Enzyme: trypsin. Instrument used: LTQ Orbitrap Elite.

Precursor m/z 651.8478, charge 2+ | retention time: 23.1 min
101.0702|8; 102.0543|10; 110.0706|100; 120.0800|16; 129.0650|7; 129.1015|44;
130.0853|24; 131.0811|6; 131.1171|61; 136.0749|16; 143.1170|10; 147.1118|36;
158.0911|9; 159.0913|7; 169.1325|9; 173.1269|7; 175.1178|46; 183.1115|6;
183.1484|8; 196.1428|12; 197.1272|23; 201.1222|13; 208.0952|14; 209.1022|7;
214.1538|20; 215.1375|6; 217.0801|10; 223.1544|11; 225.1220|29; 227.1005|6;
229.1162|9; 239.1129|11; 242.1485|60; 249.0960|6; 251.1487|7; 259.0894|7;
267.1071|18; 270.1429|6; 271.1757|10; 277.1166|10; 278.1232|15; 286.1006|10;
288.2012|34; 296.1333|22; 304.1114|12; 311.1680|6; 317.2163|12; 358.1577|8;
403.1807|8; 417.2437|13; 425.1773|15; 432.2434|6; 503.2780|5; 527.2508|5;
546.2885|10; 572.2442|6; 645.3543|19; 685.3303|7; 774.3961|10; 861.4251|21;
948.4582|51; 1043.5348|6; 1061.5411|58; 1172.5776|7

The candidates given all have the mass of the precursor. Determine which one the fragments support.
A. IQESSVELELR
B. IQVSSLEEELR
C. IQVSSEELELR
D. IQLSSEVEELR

D, IQLSSEVEELR.

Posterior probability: 99%
Fragment annotation:
  175.1178 y1
  288.2012 y2
  417.2437 y3
  546.2885 y4
  645.3543 y5
  774.3961 y6
  861.4251 y7
  948.4582 y8
  1061.5411 y9
  242.1485 b2
  158.0911 y1-NH3
  271.1757 y2-NH3
  1043.5348 y9-H2O
  1172.5776 y10-NH3
  225.1220 b2-NH3
  214.1538 a2
  286.1006 internal SSE-H2O
  304.1114 internal SSE
  358.1577 internal EVE
  403.1807 internal SSEV
  101.0702 immonium Q
  102.0543 immonium E